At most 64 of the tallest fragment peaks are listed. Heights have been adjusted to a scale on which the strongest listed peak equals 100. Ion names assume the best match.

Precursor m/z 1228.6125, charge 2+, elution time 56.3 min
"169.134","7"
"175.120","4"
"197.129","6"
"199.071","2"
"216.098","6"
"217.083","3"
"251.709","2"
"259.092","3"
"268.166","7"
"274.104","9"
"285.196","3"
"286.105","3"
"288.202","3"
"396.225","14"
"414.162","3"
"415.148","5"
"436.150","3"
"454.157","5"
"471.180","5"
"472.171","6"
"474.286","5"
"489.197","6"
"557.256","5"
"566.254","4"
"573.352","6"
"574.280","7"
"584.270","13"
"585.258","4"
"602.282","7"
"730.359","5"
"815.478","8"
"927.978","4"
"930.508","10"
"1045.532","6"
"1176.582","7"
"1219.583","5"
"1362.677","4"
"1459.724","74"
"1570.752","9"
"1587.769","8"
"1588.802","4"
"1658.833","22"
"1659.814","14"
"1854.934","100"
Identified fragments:
m/z 175.120: y1 +R
m/z 288.202: y2 +L
m/z 474.286: y3 +W
m/z 573.352: y4 +V
m/z 815.478: y6 +IE
m/z 930.508: y7 +D
m/z 1045.532: y8 +D
m/z 1176.582: y9 +M
m/z 1362.677: y11 +SV
m/z 1459.724: y12 +P
m/z 730.359: y12++
m/z 1587.769: y13 +Q
m/z 1658.833: y14 +A
m/z 1854.934: y16 +PV
m/z 927.978: y16++
m/z 216.098: b2 +QS
m/z 489.197: b5 +SEG
m/z 602.282: b6 +I
m/z 1570.752: y13-NH3
m/z 199.071: b2-NH3
m/z 286.105: b3-NH3
m/z 414.162: b4-H2O
m/z 415.148: b4-NH3
m/z 471.180: b5-H2O
m/z 472.171: b5-NH3
m/z 584.270: b6-H2O
m/z 585.258: b6-NH3
m/z 574.280: a6
m/z 169.134: internal PV-CO
m/z 197.129: internal PV
m/z 217.083: internal SE
m/z 268.166: internal GIP
m/z 274.104: internal SEG
m/z 396.225: internal PVAQ
Assignment: QSSEGIPVAQPSVMDDIEVWLR
Confidence: 0.99
Other possibilities: n/a
Modified residues: none
Chemical formula: C107H170N28O36S
Bonds covered: 15 of 21
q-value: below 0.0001
Neutral mass: 2455.210 Da

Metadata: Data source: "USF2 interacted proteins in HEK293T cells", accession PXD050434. Organism of origin: Homo sapiens. Sample details: strain: HEK293T; material: cells; genotype: overexpression of GFP-USF2; treatment: GFP-Trap pull-down (bait GFP-USF2); extract: GFP-Trap eluate. The digest was prepared with trypsin. Recorded with HCD fragmentation (instrument: Orbitrap Exploris 240).